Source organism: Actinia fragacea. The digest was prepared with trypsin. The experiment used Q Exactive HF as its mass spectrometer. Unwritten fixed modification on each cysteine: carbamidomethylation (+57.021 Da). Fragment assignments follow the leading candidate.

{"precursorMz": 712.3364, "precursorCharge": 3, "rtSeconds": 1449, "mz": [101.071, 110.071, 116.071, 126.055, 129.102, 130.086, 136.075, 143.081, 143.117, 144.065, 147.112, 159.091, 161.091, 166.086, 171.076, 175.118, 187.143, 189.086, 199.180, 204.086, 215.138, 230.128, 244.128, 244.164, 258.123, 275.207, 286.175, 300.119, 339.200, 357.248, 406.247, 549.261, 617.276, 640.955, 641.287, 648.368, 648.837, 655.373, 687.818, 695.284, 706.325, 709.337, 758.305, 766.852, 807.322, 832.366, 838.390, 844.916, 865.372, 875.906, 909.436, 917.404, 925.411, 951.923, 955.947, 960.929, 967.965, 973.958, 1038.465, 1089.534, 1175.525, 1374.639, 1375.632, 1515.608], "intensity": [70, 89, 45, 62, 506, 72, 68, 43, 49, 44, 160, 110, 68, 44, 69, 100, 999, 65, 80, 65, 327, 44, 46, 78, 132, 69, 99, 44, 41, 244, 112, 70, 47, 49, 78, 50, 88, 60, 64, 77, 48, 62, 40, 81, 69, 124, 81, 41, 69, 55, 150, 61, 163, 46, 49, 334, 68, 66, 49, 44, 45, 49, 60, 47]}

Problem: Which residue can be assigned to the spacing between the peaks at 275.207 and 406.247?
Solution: The gap is 131.040, which matches methionine (M), residue mass 131.040.

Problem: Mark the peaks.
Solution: 110.071 -> immonium H, 129.102 -> y1-H2O, 130.086 -> y1-NH3, 147.112 -> y1, 159.091 -> immonium W, 161.091 -> internal ST-CO, 171.076 -> internal ST-H2O, 187.143 -> a2, 189.086 -> internal ST, 215.138 -> b2, 230.128 -> internal AW-CO, 244.128 -> internal DK, 258.123 -> internal AW, 275.207 -> y2, 286.175 -> b3, 406.247 -> y3, 549.261 -> b9++, 617.276 -> y15+++, 640.955 -> y16+++, 641.287 -> y16+++ isotope, 706.325 -> parent-H2O+++, 709.337 -> y12++, 766.852 -> y13++, 832.366 -> y14++, 838.390 -> y7, 865.372 -> b15++, 909.436 -> y8, 925.411 -> y15++, 951.923 -> y16-H2O++, 960.929 -> y16++, 1038.465 -> y9, 1175.525 -> y10

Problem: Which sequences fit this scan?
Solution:
1. TIAWMDKNHEASTEDMKK (0.99)